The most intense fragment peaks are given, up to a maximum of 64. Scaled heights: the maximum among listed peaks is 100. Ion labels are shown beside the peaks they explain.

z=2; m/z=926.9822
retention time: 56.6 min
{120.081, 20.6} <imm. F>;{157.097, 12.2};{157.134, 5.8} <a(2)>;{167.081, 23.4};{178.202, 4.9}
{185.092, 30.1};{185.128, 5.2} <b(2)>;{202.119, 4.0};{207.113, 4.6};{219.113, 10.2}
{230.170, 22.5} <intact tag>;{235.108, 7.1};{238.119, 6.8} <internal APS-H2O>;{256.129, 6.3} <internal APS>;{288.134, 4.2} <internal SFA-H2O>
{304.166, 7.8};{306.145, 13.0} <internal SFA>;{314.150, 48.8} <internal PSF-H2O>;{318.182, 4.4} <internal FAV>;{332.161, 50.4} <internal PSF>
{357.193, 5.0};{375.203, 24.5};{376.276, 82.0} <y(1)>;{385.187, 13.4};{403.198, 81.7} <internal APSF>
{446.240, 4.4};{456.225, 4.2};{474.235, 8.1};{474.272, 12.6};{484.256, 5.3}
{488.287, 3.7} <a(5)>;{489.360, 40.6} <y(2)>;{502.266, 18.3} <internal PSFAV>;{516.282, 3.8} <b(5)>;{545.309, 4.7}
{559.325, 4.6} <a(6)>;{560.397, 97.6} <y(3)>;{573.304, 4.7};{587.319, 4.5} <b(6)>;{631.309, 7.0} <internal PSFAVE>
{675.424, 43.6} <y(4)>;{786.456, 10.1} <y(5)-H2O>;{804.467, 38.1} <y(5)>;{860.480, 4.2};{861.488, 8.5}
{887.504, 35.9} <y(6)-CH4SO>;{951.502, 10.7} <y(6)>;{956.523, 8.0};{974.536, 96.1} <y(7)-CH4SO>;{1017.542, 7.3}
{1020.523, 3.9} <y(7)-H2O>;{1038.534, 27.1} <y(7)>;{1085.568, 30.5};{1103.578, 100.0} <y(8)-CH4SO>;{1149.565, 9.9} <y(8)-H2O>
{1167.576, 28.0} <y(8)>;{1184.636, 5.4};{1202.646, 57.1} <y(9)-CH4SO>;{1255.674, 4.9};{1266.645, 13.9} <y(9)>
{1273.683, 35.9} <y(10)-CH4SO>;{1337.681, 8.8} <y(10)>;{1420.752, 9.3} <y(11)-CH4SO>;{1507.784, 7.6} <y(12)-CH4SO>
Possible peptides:
1) IAPSFAVESM[Oxidation]EDALK[TMT6plex] 99%
Mods: oxidation on M10 and a TMT 6/10/11-plex tag on K15; Monoisotopic mass: 1851.9491 Da; Error: +0.4 ppm; Backbone bonds with an ion: 11 of 14

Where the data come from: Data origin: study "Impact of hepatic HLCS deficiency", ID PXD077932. The analysed material came from Mus musculus. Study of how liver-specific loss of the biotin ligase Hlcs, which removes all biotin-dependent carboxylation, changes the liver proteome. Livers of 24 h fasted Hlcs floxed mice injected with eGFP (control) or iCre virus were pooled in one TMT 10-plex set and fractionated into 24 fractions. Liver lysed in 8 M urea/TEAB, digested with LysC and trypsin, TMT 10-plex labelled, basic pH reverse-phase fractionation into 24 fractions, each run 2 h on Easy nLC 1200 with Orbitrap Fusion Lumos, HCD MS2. Sample conditions: run type: fraction series; material: liver; genotype: Hlcs floxed; time: 24 h fasted; tmt mix: eGFP-injected control and iCre-injected Hlcs liver knockout; fraction: 16. Digestion protease: trypsin. Recorded with HCD fragmentation (instrument: Orbitrap Fusion Lumos).